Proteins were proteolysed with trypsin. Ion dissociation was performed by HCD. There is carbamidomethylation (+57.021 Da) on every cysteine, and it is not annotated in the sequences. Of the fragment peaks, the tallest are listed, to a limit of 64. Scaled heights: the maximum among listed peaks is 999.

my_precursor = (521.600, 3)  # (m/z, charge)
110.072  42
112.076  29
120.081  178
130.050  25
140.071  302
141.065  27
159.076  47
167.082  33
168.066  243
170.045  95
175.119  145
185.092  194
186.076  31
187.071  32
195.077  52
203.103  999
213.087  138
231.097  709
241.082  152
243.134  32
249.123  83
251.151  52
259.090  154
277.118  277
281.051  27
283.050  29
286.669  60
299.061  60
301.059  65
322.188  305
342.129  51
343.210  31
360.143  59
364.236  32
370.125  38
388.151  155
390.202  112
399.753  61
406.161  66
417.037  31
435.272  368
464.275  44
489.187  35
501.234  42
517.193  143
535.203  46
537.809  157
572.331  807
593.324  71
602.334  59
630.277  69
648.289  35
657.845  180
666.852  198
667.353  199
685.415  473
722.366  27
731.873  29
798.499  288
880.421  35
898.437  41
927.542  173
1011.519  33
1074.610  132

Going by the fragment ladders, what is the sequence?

Precursor (3+) at m/z 521.600: neutral mass 1561.778 Da.

The y series is read from the C-terminus and starts from water plus a proton (19.018):
y1 175.119: +156.101 = R
y2 322.188: +147.069 = F
y3 435.272: +113.084 = L/I
y4 572.331: +137.059 = H
y5 685.415: +113.084 = L/I
y6 798.499: +113.084 = L/I
y7 927.542: +129.043 = a mass that would fit E
y8 1074.610: +147.068 = F
End of the y ladder to MH+: 488.18 = an open gap

b series, N-terminal end first, starting from the mass of a proton (1.007):
b2 231.097: +230.090 = possibly E + T, or M + V (order not shown)
b3 360.143: +129.046 = E
b4 489.187: +129.044 = E

That gives [230.090]EEF[129.043]LLHLFR; these steps do not settle the rest. Each L may be isoleucine.

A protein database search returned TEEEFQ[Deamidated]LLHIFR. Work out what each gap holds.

- TE: calculated 230.090, observed 230.090
- Q[Deamidated]: calculated 129.043, observed 129.043
The peptide's calculated mass is 1561.778 Da.

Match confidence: 99%
Fragment annotation: 175.119 = y1, 322.188 = y2, 435.272 = y3, 572.331 = y4, 286.669 = y4(2+), 685.415 = y5, 343.210 = y5(2+), 798.499 = y6, 399.753 = y6(2+), 927.542 = y7, 464.275 = y7(2+), 1074.610 = y8, 537.809 = y8(2+), 602.334 = y9(2+), 666.852 = y10(2+), 231.097 = b2, 360.143 = b3, 489.187 = b4, 593.324 = y9-H2O(2+), 657.845 = y10-H2O(2+), 722.366 = y11-H2O(2+), 213.087 = b2-H2O, 342.129 = b3-H2O, 203.103 = a2, 241.082 = internal-EE-H2O, 243.134 = internal-Q[Deamidated]L, 249.123 = internal-EF-CO, 251.151 = internal-LH, 259.090 = internal-EE, 277.118 = internal-EF, 364.236 = internal-LLH, 388.151 = internal-EEF-H2O, 390.202 = internal-FQ[Deamidated]L, 406.161 = internal-EEF, 535.203 = internal-EEEF, 110.072 = Imm-H, 120.081 = Imm-F, 667.353 = y10(2+)+i